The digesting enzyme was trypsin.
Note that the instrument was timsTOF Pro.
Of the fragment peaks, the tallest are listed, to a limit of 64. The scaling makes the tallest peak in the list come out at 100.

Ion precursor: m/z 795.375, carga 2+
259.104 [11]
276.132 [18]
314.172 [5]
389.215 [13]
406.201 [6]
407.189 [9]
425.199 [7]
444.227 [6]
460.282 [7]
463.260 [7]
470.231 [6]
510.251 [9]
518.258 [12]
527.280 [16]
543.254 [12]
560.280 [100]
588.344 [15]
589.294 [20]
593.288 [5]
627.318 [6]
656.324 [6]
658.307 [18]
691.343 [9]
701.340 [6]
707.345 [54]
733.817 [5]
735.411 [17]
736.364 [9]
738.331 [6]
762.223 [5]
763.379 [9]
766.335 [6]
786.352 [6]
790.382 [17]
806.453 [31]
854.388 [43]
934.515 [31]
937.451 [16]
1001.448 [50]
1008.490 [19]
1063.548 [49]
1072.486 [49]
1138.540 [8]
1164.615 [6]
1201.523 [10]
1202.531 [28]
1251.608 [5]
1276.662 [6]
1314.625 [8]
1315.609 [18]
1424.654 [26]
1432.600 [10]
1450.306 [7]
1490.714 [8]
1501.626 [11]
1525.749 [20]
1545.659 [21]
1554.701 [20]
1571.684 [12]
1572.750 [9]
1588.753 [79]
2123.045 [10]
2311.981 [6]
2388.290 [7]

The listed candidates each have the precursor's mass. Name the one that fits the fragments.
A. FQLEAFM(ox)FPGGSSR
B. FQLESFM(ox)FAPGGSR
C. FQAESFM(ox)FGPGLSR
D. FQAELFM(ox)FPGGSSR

Choice A (FQLEAFM(ox)FPGGSSR). Matches among the b and y ions: 13 for A, 7 for B, 2 for C and 9 for D.

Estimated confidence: 0.99
Peaks accounted for:
b2-NH3 259.104
b2 276.132
LEA internal 314.172
b3 389.215
y4 406.201
b4 518.258
y6-NH3 543.254
y6 560.280
b5 589.294
y7 707.345
b6 736.364
y8-CH4SO 790.382
y8 854.388
y9-CH4SO 937.451
y9 1001.448
y10-CH4SO 1008.490
y10 1072.486
y11 1201.523
y12 1314.625
y13-H2O 1424.654